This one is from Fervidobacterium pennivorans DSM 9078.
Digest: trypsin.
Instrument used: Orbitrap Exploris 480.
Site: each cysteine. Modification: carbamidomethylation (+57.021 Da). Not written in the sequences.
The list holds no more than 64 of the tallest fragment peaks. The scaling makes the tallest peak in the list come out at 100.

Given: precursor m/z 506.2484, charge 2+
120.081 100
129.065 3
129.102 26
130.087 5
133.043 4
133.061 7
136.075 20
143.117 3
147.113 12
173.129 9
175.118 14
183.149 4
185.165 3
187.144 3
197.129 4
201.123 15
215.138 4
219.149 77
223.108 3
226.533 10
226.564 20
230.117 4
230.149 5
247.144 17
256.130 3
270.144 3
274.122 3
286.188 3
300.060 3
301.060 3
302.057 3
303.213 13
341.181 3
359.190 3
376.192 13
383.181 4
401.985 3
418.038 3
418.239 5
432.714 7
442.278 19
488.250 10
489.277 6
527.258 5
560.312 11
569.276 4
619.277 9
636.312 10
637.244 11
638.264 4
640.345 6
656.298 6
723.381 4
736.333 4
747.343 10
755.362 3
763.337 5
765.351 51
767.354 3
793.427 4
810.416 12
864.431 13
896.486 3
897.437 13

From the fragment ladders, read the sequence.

The precursor ion at m/z 506.2484 carries charge 2+, so its neutral mass is 1010.482 Da.

y series (read from the C-terminus; start 19.018, water plus a proton):
y1 147.113: +128.095 = K
y2 303.213: +156.100 = R
y3 418.239: +115.026 = D
y? 636.312: +218.073 = perhaps A + M(+15.99), or M + S (order unknown)
y? 765.351: +129.039 = E
y? 864.431: +99.080 = V
Between the last y ion and the whole peptide (MH+): 147.06 = F

b fragments, read from the N-terminus, starting with one proton (1.007):
b2 247.144: +246.137 = perhaps F + V (order unknown)
b3 376.192: +129.048 = E

Reading, N- to C-terminus: FVE[218.073 Da]DRK (unresolved stretches are given as masses).

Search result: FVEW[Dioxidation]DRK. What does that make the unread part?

Gap 218.073 -> W[Dioxidation] (218.069)
The whole peptide comes to 1010.482 Da, against 1010.482 measured.

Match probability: 0.90
Peak assignments: 120.08 F immonium | 129.10 y1-18 | 130.09 y1-17 | 147.11 y1 | 219.15 a2 | 247.14 b2 | 286.19 y2-17 | 303.21 y2 | 376.19 b3 | 383.18 y5^2 | 418.24 y3 | 432.71 y6^2 | 619.28 y4-17 | 636.31 y4 | 747.34 y5-18 | 765.35 y5 | 864.43 y6